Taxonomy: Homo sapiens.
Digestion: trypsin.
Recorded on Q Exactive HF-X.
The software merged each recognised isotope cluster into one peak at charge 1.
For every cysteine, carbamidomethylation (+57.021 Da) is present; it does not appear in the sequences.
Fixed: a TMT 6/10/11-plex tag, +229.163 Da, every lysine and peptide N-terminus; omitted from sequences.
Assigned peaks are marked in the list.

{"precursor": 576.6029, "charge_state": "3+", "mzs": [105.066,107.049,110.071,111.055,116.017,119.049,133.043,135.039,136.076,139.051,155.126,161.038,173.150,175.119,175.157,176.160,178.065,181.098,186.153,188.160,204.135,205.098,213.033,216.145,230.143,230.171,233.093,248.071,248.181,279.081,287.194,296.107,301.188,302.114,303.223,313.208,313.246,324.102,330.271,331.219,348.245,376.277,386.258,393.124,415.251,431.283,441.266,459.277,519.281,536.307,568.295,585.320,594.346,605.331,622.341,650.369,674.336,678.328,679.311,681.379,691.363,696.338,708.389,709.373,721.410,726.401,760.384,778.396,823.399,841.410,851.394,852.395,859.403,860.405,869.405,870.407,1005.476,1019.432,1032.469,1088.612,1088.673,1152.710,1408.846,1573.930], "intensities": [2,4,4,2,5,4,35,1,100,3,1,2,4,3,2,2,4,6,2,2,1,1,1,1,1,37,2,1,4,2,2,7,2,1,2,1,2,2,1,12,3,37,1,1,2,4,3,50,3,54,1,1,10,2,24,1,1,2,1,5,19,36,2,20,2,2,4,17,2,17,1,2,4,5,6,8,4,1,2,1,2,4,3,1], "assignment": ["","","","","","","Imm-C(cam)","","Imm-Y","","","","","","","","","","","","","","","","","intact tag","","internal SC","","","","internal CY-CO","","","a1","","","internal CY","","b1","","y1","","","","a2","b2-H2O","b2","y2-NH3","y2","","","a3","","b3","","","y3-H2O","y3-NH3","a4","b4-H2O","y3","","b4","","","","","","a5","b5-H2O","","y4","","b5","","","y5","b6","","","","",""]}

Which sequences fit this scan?
TQYSCYCCK [secure]